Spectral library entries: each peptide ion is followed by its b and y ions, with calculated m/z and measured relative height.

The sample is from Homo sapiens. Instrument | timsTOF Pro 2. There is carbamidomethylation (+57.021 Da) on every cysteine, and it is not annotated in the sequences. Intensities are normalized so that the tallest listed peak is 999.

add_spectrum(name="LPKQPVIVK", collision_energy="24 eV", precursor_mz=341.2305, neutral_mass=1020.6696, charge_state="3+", msms={454.8000: (999, "y8 2+"), 246.1812: (899, "y2"), 388.7551: (862, "b7 2+"), 359.2653: (841, "y3"), 555.3865: (826, "y5"), 683.4451: (798, "y6"), 458.3337: (755, "y4"), 663.4188: (546, "b6"), 467.2976: (525, "b4"), 564.3504: (510, "b5"), 811.5400: (453, "y7"), 406.2737: (79, "y7 2+")})

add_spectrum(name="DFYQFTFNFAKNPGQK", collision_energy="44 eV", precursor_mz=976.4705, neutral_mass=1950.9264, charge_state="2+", msms={263.1026: (999, "b2"), 332.1928: (956, "y3"), 429.2456: (956, "y4"), 1150.6003: (878, "y10"), 1251.6481: (878, "y11"), 543.2885: (782, "y5"), 426.1660: (773, "b3"), 742.4206: (634, "y7"), 949.4091: (617, "b7"), 1398.7164: (617, "y12"), 1281.5575: (513, "b10"), 1003.5320: (478, "y9"), 1210.5204: (460, "b9"), 554.2245: (443, "b4"), 701.2930: (156, "b5"), 671.3835: (113, "y6")})

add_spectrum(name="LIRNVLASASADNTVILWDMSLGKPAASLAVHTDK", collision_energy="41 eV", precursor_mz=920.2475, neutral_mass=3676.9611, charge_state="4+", msms={763.4203: (999, "b15 2+"), 713.8860: (908, "b14 2+"), 663.3622: (894, "b13 2+"), 1020.5328: (870, "y19 2+"), 1234.1543: (808, "y23 2+"), 709.4719: (746, "b6"), 704.4014: (688, "y14 2+"), 1291.6678: (674, "y24 2+"), 647.8593: (664, "y13 2+"), 780.5090: (659, "b7"), 1077.0748: (631, "y20 2+"), 434.2742: (612, "b8 2+"), 500.2463: (574, "y4"), 606.3408: (564, "b12 2+"), 819.9623: (559, "b16 2+"), 670.3519: (526, "y6"), 1370.7024: (516, "y26 2+"), 469.7927: (502, "b9 2+"), 1327.1864: (497, "y25 2+"), 390.7581: (483, "b7 2+"), 249.1634: (464, "b4 2+"), 963.9907: (464, "y18 2+"), 938.5782: (459, "b9"), 599.3148: (430, "y5"), 1177.1328: (421, "y22 2+"), 1285.1940: (416, "b24 2+"), 1109.5950: (411, "y11"), 870.9511: (401, "y17 2+"), 619.3486: (397, "y12 2+"), 1426.7649: (397, "b14"), 876.5043: (387, "b17 2+"), 1126.6090: (363, "y21 2+"), 513.3087: (354, "b10 2+"), 867.5411: (354, "b8"), 969.5440: (320, "b18 2+"), 870.4680: (296, "y8"), 596.3879: (253, "b5"), 383.2765: (244, "b3"), 363.1874: (139, "y3"), 1025.6102: (134, "b10"), 1096.6473: (48, "b11")})

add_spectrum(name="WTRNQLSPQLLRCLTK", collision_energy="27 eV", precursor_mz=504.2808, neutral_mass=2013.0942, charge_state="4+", msms={664.8896: (999, "y11 2+"), 444.2354: (679, "b3"), 790.4604: (617, "y6"), 785.9403: (497, "y13 2+"), 443.7301: (468, "b7 2+"), 1215.6877: (388, "y10"), 669.3699: (377, "b11 2+"), 677.3763: (377, "y5"), 686.3369: (354, "b5"), 903.5444: (348, "y7"), 564.8315: (114, "y9 2+"), 608.3475: (108, "y10 2+")})